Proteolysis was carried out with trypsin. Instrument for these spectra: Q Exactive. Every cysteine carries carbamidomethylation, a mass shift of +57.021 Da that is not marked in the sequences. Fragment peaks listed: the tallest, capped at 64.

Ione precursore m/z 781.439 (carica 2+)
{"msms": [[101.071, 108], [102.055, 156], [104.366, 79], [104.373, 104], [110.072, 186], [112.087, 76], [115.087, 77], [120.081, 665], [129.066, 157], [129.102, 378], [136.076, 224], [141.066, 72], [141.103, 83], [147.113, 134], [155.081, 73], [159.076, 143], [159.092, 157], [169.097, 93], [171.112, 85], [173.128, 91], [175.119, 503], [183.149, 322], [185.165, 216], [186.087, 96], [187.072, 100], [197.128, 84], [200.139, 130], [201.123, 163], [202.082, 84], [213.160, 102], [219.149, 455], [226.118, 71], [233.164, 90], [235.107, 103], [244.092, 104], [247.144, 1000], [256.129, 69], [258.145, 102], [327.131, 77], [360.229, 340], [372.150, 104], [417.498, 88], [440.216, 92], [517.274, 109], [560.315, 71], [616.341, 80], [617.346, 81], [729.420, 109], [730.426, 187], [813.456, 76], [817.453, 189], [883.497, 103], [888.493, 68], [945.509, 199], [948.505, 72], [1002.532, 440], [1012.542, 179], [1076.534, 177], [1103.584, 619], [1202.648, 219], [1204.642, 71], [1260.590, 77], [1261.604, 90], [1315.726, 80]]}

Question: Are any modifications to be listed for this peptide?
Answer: No, none.

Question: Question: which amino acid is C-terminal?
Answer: Arginine (R)

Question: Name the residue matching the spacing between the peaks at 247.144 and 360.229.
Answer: The observed gap, 113.085, agrees with the residue mass of leucine or isoleucine (L/I), 113.084.

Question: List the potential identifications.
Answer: VFIVTGGASGLGAGTVR (99%)

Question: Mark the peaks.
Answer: immonium R-NH3 at 112.087, immonium F at 120.081, internal TG-H2O at 141.066, internal TG at 159.076, internal GL at 171.112, internal VT-CO at 173.128, y1 at 175.119, internal IV-CO at 185.165, internal GGA at 186.087, internal VT at 201.123, internal IV at 213.160, a2 at 219.149, b2 at 247.144, internal VTG at 258.145, b3 at 360.229, y6 at 560.315, y8 at 730.426, y9 at 817.453, y10 at 888.493, y11 at 945.509, y12 at 1002.532, y13 at 1103.584, y14 at 1202.648, y15 at 1315.726
Probably mixed in: AGENIEAM(+15.99)IVNIDR (2+, m/z 780.89): b2 at 129.066, b4 at 372.150, y4 at 517.274, y5 at 616.341, y9 at 1076.534